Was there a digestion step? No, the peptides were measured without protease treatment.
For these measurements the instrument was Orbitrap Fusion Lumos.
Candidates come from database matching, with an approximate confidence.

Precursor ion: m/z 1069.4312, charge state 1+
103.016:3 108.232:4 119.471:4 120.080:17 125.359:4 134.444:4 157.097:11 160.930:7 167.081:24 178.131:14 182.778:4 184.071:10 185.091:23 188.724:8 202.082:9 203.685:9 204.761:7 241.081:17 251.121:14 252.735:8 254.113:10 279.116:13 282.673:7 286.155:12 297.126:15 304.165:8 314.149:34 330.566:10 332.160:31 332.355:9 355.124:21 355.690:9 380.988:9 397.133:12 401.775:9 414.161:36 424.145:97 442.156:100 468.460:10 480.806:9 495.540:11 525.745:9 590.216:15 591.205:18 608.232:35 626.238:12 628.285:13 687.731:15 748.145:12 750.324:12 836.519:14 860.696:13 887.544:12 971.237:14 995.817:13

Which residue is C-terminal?
Phenylalanine [F].

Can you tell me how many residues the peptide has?
Residues: 9.

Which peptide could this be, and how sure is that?
(-17.03)-QENSPSFMF, firm

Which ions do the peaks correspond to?
y2+: 297.126
b2+: 241.081
b3+: 355.124
b4+: 442.156
b6+: 626.238
y2-H2O+: 279.116
b4-H2O+: 424.145
b6-H2O+: 608.232
a4+: 414.161
PSF-H2O internal: 314.149
PSF internal: 332.160
Imm-F: 120.080